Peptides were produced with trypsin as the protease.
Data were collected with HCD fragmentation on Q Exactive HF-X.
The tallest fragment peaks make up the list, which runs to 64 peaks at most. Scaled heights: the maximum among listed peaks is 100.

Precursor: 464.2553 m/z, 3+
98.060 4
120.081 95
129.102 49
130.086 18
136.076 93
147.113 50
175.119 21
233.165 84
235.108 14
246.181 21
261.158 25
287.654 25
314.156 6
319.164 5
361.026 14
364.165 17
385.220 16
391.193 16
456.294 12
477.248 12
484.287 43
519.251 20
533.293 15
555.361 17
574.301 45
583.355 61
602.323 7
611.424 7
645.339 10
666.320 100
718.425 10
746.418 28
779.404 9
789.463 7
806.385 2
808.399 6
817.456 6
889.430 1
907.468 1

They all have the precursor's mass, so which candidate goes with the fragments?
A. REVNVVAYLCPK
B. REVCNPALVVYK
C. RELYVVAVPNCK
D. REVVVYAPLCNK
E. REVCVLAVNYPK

Answer: D
b and y ions with a match: 3 for A, 2 for B, 2 for C, 14 for D and 3 for E.

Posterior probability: 99%
Fragment matches:
* 147.11 = y1
* 261.16 = y2
* 364.17 = y3
* 477.25 = y4
* 574.30 = y5
* 287.65 = y5^2+
* 645.34 = y6
* 808.40 = y7
* 907.47 = y8
* 385.22 = b3
* 484.29 = b4
* 583.36 = b5
* 746.42 = b6
* 817.46 = b7
* 129.10 = y1-H2O
* 130.09 = y1-NH3
* 456.29 = a4
* 555.36 = a5
* 718.43 = a6
* 789.46 = a7
* 235.11 = int(YA)
* 314.16 = int(PLC)
* 136.08 = Imm-Y